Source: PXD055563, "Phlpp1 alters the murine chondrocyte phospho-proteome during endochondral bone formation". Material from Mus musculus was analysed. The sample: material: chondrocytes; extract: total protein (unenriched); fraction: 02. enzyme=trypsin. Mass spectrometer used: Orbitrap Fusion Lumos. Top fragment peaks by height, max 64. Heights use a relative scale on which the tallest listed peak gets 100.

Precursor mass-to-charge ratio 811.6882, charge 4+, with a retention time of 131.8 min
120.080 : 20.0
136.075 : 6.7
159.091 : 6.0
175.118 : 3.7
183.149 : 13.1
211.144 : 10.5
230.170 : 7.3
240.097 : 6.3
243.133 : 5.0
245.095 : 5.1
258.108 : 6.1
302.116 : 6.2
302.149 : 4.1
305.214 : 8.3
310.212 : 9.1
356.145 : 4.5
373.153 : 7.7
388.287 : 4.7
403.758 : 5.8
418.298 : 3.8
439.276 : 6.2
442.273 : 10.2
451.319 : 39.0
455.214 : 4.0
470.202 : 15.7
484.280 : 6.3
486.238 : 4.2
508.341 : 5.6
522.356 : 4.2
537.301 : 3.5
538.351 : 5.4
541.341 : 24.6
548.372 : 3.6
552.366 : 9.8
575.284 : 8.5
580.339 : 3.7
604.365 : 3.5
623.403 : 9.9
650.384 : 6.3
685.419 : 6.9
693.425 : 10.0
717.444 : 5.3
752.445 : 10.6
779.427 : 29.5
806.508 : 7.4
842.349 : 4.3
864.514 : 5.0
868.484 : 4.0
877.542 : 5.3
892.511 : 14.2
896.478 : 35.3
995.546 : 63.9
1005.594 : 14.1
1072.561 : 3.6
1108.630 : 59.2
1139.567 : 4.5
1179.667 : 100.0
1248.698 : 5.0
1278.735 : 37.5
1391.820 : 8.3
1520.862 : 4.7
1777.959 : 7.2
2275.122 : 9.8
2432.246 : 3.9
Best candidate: (+304.21)-HVPEEVLAVLEQEPIVLPAWDPM(+15.99)GALA (toss-up, 60%) / (+304.21)-HVPEEVLAVLEQEPIVLPAWDP(+15.99)MGALA (long shot, 25%)
Same sequence; the site is what is uncertain.
Protein: Bleomycin hydrolase (Blmh, Q8R016)
Protein's organism: Mus musculus
Neutral mass: 3242.724 Da
Fragment assignments (best match):
mz,ion
159.09,immonium W
183.15,int PI-CO
211.14,int PI
240.10,int EQ-H2O
243.13,int LE
245.10,int PM(+15.99)
258.11,int EQ
302.12,int PM(+15.99)G
305.21,tag ion
310.21,int PIV
356.15,int PEE
373.15,int AWD
442.27,b1
455.21,int VPEE
470.20,int PAWD
486.24,int PM(+15.99)GAL
541.34,b2
575.28,y6
868.48,a5
896.48,b5
995.55,b6
1108.63,b7
1179.67,b8
1278.74,b9
1391.82,b10
1520.86,b11
1777.96,b13